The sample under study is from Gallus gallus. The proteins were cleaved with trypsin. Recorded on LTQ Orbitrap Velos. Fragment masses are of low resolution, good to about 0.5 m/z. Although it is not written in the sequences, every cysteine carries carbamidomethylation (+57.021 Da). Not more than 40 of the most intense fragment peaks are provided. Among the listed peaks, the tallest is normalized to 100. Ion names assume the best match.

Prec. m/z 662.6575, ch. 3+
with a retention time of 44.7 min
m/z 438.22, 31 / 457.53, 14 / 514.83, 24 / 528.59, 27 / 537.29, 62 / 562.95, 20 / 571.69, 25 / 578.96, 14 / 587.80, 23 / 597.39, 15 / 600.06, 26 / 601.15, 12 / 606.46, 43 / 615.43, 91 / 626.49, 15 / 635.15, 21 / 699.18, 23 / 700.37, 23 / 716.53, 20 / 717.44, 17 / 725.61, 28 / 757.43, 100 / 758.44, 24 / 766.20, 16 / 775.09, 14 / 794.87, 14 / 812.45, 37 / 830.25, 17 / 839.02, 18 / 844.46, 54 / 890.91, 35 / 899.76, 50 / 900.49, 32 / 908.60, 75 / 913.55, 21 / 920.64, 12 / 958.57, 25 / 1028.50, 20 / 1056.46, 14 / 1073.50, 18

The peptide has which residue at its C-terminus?
Residue: lysine (K).

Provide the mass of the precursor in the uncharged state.
1984.951 Da, the result of (m/z minus 1.00728) times 3.

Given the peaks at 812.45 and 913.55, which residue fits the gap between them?
The interval measures 101.10 and matches threonine (T), residue mass 101.05.

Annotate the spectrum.
* 438.22 = y4
* 537.29 = y5 +V
* 700.37 = y6 +Y
* 757.43 = y7 +G
* 844.46 = y8 +S
* 958.57 = y9 +N
* 1073.50 = y10 +D
* 587.80 = y11(2+) +T
* 908.60 = y17(2+)
* 812.45 = b8
* 913.55 = b9 +T
* 457.53 = b9(2+)
* 1028.50 = b10 +D
* 514.83 = b10(2+)
* 571.69 = b11(2+) +N
* 615.43 = b12(2+) +S
* 725.61 = b14(2+) +GY
* 775.09 = b15(2+) +V
* 839.02 = b17(2+) +GA
* 920.64 = b18(2+) +Y
* 1056.46 = y10-17
* 578.96 = y11-18(2+)
* 562.95 = b11-18(2+)
* 716.53 = b14-18(2+)
* 758.44 = y7 M+1

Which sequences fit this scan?
GLAGREDLTDNSGYVGAYK - 99%

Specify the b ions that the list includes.
b8, b9, b10, b11, b12, b14, b15, b17 and b18.